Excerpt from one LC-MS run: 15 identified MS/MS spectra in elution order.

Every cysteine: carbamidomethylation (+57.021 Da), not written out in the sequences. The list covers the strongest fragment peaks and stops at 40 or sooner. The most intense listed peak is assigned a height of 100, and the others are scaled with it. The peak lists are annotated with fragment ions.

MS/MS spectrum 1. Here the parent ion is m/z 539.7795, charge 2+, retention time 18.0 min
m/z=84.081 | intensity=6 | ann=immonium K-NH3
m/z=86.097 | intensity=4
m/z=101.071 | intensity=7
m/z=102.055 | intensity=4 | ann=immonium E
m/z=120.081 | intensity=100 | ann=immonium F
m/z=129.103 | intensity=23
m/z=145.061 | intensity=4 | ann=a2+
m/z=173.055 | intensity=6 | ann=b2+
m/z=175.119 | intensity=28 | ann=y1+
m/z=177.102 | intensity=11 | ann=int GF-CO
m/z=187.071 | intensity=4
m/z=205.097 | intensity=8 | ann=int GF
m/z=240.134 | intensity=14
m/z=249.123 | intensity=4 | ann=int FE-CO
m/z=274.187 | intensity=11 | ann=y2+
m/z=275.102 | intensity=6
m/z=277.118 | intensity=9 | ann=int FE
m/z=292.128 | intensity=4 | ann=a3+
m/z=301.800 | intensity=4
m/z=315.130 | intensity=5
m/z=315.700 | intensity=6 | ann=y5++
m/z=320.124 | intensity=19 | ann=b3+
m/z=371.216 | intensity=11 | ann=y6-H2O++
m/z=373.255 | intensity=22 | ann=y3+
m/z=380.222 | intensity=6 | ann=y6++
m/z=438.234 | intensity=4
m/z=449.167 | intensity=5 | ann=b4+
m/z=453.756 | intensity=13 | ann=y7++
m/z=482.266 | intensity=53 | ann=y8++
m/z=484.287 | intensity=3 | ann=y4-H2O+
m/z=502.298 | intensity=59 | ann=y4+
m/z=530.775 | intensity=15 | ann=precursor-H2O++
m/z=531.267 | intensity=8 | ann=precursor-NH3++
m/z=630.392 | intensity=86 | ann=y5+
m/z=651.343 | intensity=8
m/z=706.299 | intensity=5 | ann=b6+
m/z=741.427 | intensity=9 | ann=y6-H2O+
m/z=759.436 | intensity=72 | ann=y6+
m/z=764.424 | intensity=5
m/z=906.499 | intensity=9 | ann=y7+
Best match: DGFEKEVVR [0.99]
Formula: C47H75N13O16 | Bonds covered: 8 of 8 | Taxon: Sordaria macrospora | Observed mass: 1077.544 Da

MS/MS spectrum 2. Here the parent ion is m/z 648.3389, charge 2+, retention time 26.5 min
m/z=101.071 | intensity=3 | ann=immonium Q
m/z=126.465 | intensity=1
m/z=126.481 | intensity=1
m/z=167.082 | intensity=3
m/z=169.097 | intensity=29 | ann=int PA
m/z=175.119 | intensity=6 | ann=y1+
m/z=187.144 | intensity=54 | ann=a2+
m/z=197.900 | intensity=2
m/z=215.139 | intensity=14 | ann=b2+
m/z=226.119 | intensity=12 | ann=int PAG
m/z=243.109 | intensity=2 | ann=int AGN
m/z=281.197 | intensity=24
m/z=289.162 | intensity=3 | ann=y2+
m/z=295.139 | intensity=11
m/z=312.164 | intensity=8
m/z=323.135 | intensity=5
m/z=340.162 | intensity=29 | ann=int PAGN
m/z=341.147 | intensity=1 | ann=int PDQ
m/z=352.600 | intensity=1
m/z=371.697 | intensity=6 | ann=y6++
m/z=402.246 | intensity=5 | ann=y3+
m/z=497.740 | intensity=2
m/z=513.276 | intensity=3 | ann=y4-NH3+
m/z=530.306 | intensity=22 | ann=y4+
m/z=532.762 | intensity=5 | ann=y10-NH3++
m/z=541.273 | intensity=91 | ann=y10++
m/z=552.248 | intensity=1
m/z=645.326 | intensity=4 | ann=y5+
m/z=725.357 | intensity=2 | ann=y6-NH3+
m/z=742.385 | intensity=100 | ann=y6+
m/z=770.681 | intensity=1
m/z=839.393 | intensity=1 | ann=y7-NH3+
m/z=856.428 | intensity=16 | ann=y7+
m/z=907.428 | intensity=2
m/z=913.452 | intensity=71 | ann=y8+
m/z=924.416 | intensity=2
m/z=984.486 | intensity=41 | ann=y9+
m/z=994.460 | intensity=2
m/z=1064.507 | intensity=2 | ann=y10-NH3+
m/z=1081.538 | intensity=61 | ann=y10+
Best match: TLPAGNPDQLNR [0.99]
Formula: C54H90N18O19 | Bonds covered: 10 of 11 | Taxon: Sordaria macrospora | Observed mass: 1294.663 Da

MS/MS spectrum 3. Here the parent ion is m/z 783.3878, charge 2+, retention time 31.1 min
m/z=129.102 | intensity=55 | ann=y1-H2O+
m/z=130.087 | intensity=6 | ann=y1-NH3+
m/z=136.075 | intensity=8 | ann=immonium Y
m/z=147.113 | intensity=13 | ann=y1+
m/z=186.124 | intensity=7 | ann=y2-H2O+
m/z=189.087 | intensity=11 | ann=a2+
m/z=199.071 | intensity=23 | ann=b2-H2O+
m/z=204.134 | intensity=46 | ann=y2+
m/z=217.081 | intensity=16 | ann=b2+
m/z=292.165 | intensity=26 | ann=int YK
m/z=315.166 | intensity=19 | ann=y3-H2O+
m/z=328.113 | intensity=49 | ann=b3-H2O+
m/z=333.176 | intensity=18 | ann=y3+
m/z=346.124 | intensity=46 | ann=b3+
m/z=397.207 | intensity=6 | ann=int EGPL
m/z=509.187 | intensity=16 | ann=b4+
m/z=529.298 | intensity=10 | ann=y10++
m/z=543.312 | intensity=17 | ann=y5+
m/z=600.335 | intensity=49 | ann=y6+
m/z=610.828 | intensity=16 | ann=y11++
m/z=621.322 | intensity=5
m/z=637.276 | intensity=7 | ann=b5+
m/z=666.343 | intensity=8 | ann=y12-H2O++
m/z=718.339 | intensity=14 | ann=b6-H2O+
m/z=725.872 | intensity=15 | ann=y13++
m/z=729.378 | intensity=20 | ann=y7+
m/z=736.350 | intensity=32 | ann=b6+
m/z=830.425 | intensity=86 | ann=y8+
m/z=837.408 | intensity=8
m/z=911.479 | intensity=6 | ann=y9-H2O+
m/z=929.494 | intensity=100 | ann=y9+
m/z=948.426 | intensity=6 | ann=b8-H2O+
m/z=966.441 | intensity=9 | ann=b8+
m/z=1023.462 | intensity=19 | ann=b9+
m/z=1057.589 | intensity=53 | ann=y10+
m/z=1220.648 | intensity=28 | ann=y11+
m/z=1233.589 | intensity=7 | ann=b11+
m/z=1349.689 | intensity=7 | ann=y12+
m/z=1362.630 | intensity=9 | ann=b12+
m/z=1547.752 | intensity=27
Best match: DTEYKVTEGPLEGK [0.99]
Formula: C68H108N16O26 | Bonds covered: 12 of 13 | Taxon: Sordaria macrospora | Observed mass: 1564.761 Da

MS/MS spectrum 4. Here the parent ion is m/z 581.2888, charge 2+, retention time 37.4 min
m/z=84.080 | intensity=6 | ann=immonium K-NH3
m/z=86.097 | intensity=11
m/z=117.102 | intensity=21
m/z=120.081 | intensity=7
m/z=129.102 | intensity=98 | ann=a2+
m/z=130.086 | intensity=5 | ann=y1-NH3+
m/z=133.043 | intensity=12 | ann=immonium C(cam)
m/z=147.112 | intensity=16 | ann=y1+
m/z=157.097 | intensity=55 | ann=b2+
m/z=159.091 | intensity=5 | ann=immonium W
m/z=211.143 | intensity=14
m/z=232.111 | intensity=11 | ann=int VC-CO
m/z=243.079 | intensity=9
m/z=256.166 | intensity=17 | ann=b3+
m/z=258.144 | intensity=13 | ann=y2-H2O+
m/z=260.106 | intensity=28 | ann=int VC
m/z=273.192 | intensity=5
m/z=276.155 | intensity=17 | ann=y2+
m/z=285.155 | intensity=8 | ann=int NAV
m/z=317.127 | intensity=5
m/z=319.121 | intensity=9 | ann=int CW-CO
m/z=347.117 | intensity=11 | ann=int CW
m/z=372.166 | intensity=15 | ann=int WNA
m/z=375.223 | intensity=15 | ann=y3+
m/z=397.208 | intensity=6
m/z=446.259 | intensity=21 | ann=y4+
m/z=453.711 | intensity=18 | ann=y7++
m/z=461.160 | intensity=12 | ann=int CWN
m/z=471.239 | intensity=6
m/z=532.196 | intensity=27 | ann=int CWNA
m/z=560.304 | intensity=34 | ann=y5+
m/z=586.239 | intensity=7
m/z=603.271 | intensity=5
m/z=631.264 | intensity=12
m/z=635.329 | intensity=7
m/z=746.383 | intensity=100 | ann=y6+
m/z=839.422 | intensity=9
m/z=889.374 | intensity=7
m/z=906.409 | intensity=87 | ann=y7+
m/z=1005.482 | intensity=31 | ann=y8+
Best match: GVVCWNAVEK [0.99]
Formula: C51H80N14O15S | Bonds covered: 8 of 9 | Taxon: Sordaria macrospora | Observed mass: 1160.563 Da

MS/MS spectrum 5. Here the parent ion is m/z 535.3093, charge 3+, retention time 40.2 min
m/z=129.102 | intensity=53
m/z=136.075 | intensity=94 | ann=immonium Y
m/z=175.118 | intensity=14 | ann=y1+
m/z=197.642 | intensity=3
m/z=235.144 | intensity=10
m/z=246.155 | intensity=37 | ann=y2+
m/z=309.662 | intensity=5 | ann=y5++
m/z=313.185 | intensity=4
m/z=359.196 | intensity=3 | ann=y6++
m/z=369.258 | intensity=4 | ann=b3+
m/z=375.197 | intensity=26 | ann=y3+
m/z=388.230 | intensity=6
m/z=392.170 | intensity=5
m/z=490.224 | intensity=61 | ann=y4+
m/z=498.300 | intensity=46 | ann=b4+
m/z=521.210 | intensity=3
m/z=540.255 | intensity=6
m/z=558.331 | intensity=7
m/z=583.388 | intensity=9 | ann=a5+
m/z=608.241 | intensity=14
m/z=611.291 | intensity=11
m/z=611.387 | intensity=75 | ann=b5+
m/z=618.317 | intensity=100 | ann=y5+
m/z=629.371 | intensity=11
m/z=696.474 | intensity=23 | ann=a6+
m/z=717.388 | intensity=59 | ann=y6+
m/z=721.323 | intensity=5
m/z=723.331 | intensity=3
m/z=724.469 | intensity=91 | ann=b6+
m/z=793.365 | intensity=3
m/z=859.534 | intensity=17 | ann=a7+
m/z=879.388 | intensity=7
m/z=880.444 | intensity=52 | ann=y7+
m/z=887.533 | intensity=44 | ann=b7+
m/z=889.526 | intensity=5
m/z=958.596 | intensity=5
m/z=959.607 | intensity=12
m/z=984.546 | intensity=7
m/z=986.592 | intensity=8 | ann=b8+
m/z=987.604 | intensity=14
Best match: RLVELLYVKDEAR [0.99]
Formula: C72H122N20O21 | Bonds covered: 10 of 12 | Taxon: Sordaria macrospora | Observed mass: 1602.906 Da

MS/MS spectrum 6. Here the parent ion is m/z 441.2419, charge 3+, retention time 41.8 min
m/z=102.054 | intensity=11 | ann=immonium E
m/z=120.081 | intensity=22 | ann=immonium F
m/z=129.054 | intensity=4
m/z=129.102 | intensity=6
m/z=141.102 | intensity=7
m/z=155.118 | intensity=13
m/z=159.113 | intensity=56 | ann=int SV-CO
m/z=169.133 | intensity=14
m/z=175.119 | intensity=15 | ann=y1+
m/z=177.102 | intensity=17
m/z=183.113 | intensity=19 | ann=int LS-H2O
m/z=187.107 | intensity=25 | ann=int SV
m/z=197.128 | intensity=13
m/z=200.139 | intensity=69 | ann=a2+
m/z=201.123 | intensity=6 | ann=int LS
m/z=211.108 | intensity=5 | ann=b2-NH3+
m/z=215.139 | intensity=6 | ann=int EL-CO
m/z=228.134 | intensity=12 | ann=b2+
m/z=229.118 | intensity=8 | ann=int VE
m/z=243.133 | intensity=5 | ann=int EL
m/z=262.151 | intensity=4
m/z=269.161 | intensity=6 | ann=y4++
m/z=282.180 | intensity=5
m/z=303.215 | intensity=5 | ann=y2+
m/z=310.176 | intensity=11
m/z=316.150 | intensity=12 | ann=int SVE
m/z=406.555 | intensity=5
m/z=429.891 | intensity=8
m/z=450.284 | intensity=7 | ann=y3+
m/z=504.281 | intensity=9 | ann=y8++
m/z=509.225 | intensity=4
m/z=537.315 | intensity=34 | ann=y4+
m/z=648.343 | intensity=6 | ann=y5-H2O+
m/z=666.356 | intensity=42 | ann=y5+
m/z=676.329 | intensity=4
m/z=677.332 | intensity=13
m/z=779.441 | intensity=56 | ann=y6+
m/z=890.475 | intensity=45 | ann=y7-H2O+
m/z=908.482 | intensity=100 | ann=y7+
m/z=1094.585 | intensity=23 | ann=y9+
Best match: NLSVELESFKR [0.99]
Formula: C58H96N16O19 | Bonds covered: 9 of 10 | Taxon: Sordaria macrospora | Observed mass: 1320.704 Da

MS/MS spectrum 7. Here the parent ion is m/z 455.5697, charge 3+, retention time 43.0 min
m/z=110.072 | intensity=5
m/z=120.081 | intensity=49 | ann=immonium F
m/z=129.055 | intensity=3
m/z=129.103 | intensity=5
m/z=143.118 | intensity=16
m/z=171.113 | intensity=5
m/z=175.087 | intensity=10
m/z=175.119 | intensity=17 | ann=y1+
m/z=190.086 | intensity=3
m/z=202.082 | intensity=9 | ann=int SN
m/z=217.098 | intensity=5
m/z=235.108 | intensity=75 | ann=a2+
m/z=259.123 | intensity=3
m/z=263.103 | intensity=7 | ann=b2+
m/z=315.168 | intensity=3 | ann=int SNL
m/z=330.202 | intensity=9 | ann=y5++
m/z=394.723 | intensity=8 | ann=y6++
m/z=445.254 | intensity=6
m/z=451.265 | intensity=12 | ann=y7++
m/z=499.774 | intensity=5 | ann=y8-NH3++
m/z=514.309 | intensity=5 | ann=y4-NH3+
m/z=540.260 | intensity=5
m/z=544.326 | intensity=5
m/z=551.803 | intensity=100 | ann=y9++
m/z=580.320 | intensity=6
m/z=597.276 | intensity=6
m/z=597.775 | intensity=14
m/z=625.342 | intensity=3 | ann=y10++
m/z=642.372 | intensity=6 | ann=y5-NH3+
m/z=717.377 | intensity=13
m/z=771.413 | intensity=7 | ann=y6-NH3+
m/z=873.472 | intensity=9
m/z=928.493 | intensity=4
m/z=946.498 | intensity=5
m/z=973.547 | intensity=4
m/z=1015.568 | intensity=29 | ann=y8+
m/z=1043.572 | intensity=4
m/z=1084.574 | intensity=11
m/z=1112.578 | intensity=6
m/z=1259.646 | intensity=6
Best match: DFSNLEQSLRR [0.99]
Formula: C57H93N19O20 | Bonds covered: 7 of 10 | Taxon: Sordaria macrospora | Observed mass: 1363.687 Da

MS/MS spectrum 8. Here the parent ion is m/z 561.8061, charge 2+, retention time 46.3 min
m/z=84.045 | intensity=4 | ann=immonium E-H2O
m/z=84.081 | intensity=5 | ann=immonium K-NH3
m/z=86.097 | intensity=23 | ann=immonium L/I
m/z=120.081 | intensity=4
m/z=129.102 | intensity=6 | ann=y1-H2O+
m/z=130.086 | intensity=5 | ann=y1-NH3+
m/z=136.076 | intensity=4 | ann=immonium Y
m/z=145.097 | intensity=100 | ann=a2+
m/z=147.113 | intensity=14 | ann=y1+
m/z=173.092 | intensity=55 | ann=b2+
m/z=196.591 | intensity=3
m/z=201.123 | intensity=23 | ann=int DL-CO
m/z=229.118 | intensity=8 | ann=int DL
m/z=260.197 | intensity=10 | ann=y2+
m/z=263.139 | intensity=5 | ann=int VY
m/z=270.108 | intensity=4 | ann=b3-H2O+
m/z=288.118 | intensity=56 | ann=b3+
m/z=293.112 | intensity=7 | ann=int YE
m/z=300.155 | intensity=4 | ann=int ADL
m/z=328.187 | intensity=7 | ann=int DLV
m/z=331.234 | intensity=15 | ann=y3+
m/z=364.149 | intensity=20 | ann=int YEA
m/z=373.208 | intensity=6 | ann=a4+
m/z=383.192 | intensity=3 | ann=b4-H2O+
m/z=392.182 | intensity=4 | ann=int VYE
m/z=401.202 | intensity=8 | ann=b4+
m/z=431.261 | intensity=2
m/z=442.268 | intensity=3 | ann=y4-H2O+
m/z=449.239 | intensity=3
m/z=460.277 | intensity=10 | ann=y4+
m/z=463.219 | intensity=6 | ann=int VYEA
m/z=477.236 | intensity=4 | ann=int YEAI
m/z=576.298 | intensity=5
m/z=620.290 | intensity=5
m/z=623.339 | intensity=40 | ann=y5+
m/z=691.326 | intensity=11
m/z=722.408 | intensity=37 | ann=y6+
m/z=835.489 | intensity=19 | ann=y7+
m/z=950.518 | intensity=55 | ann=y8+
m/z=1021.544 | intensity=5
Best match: TADLVYEAIK [0.99]
Formula: C51H83N11O17 | Bonds covered: 8 of 9 | Taxon: Sordaria macrospora | Observed mass: 1121.598 Da

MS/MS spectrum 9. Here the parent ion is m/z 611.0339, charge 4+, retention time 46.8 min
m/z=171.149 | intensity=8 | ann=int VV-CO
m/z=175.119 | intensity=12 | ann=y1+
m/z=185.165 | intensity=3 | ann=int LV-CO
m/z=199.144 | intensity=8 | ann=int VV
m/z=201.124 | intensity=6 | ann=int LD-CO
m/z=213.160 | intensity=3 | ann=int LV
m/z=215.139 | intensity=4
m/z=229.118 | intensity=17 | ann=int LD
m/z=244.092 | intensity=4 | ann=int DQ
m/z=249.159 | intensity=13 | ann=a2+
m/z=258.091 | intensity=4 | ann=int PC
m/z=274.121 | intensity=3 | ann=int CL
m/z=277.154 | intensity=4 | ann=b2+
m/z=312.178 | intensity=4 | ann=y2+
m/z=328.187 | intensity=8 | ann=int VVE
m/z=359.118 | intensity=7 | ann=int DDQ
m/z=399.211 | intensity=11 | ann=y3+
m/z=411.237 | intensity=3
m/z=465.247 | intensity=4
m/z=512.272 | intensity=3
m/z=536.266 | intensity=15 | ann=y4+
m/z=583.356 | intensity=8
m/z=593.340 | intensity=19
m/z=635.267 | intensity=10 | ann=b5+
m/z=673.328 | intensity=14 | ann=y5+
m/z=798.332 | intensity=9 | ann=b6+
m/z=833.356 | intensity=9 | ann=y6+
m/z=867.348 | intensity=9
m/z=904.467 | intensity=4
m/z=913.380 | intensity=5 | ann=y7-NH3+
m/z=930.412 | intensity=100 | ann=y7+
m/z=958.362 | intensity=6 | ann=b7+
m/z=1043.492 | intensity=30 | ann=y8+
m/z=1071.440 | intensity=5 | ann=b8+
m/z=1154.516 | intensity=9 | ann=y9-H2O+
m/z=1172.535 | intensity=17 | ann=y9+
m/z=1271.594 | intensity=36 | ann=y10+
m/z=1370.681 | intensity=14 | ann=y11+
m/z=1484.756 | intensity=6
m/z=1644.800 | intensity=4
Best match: YLDDQYCLVVELPCHHSHR [0.99]
Formula: C106H157N31O32S2 | Bonds covered: 15 of 18 | Taxon: Sordaria macrospora | Observed mass: 2440.106 Da

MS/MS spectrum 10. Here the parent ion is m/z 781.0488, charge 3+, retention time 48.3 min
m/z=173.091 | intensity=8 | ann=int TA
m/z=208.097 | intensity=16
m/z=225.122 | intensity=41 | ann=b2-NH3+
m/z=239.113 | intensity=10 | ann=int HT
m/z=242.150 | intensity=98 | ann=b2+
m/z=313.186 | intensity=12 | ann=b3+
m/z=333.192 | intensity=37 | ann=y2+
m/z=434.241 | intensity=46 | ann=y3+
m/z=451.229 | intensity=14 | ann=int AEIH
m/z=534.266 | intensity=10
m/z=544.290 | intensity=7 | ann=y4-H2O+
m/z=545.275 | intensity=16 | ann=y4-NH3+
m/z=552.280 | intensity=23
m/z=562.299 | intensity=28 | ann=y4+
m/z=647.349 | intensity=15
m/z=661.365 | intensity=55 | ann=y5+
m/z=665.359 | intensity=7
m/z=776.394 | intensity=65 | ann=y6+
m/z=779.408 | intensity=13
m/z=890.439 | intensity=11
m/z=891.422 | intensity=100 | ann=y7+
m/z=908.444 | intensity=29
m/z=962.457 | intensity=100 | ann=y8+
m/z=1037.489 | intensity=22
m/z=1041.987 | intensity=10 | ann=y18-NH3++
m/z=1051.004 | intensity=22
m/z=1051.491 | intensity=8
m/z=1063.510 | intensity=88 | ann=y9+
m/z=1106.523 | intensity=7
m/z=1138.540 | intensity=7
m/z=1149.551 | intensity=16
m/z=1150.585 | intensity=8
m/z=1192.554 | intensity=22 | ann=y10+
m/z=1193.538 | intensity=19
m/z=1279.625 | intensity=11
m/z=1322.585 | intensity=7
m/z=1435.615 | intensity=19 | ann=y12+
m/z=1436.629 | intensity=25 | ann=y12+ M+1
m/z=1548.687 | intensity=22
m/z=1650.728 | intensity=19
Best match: LQAEIHTINEETADDVQTWK [0.99]
Formula: C101H157N27O37 | Bonds covered: 12 of 19 | Taxon: Sordaria macrospora | Observed mass: 2340.125 Da

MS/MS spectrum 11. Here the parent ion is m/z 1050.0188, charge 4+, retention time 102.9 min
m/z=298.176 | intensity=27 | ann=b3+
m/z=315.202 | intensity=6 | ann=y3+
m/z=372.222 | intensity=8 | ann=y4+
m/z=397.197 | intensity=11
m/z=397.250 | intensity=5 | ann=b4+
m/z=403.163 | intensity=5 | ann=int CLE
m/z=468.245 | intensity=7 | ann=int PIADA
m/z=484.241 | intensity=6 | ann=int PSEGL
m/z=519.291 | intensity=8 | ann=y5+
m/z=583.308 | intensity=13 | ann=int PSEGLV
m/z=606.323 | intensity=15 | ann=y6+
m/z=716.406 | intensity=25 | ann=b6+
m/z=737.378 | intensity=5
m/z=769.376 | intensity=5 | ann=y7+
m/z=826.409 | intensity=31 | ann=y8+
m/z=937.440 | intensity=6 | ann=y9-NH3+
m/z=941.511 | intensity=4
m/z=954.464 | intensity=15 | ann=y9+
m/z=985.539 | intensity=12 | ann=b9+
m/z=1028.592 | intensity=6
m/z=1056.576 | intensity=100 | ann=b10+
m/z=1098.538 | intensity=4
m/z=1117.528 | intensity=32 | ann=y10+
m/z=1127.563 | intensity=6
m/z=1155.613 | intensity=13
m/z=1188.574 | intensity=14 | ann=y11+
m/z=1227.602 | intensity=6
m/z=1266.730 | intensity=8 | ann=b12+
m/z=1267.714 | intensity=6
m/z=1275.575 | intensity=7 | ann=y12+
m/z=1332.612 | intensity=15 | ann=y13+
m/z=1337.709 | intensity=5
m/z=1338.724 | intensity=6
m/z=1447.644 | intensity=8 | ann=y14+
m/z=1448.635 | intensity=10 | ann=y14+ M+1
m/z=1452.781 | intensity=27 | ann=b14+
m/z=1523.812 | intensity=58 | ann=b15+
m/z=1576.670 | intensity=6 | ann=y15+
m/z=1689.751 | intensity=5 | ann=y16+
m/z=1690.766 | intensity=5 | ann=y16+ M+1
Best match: [Acetyl]-AAIVYRPATAPIADAPSEGLVCLELEDGSAYQGYSFGAPK [0.99]
Formula: C188H286N46O61S | Bonds covered: 22 of 39 | Taxon: Sordaria macrospora | Observed mass: 4196.046 Da

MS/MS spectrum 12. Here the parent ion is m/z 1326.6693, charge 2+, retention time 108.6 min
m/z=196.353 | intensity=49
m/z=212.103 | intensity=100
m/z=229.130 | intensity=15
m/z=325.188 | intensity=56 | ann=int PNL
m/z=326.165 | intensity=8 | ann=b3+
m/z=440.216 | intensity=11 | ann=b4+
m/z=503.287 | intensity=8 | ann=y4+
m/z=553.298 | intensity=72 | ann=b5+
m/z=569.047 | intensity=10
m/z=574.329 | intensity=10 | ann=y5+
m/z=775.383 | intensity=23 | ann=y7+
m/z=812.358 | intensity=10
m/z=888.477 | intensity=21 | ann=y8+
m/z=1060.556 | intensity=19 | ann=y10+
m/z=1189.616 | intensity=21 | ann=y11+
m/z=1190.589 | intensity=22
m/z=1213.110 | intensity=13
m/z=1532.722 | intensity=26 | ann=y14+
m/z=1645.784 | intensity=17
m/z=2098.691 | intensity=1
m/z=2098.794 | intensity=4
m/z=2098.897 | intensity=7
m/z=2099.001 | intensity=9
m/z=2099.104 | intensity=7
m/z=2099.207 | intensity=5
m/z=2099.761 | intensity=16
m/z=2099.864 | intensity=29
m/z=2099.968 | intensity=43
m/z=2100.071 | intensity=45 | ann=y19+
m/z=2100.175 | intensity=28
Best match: LDPNLPLDELDEVETALNSANIEK [0.90]
Formula: C114H186N28O44 | Bonds covered: 10 of 23 | Taxon: Sordaria macrospora | Observed mass: 2651.324 Da

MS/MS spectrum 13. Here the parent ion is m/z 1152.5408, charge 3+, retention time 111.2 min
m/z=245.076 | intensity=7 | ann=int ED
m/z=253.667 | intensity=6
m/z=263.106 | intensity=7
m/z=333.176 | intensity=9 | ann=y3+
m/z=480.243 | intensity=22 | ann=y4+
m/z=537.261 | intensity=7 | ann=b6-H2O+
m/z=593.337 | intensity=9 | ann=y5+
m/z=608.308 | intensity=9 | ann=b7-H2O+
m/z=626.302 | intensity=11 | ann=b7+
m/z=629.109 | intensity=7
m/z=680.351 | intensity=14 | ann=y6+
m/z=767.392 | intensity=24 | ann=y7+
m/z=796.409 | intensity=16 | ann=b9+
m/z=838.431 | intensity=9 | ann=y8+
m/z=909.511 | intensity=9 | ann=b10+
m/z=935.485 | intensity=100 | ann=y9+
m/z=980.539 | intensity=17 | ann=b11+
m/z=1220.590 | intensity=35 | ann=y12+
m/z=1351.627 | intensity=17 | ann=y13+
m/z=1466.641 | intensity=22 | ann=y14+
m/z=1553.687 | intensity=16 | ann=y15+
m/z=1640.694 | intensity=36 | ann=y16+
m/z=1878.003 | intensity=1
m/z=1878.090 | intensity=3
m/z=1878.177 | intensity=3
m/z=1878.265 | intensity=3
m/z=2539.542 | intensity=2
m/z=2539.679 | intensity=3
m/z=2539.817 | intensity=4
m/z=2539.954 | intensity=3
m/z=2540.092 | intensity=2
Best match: ASEGPLAGILAYTEDEVVSSDMNGNPASSIFDAK [0.90]
Formula: C148H231N37O56S | Bonds covered: 16 of 33 | Taxon: Sordaria macrospora | Observed mass: 3454.601 Da

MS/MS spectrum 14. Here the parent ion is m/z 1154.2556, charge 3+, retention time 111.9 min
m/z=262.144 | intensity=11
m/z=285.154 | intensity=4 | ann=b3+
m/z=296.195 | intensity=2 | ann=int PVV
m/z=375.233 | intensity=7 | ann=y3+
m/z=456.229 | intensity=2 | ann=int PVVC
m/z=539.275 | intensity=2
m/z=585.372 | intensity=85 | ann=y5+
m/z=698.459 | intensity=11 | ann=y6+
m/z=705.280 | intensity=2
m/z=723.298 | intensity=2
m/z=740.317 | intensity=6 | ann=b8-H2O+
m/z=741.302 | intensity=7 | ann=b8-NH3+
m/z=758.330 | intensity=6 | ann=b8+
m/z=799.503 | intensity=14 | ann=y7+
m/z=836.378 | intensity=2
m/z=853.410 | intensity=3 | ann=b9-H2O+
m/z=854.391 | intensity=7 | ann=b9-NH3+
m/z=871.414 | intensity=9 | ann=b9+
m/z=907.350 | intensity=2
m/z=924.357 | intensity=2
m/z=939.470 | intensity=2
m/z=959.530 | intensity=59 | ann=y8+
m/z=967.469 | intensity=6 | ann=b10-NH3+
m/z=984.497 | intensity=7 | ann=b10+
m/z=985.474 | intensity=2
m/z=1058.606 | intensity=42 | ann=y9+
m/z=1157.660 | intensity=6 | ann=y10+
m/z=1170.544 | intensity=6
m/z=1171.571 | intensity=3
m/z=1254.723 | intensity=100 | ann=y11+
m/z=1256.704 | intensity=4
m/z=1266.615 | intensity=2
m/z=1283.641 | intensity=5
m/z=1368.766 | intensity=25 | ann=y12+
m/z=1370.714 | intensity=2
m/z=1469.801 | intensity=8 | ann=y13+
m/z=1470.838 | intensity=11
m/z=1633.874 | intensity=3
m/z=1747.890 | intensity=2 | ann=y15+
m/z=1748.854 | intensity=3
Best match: NGLGEESAILWLSNTGADYTNPVVCTIPIISR [0.99]
Formula: C152H242N40O50S | Bonds covered: 15 of 31 | Taxon: Sordaria macrospora | Observed mass: 3459.745 Da

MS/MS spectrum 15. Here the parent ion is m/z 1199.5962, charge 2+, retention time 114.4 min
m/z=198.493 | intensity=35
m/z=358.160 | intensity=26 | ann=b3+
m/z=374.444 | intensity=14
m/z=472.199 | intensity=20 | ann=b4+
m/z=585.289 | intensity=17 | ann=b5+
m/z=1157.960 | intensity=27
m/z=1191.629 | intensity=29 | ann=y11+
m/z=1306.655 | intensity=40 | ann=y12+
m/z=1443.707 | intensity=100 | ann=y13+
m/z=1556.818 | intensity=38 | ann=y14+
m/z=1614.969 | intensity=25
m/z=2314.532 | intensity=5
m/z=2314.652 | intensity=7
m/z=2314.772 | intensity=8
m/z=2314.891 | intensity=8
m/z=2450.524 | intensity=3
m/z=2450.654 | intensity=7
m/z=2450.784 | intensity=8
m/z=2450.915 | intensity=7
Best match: [Acetyl]-SDINLQEIHDTLVEVAFEAGR [0.90]
Formula: C104H164N28O37 | Bonds covered: 7 of 20 | Taxon: Sordaria macrospora | Observed mass: 2397.178 Da

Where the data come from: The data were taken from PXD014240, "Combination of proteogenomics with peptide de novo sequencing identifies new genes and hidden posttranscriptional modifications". Taxonomy: Sordaria macrospora. Sample details: strain: R19027 (wild type); genotype: wild type; genome: PRJNA391581; material: mycelium; time: 7 days; medium: BMM liquid medium; method: trypsin digestion, pH 8. The protease here was trypsin.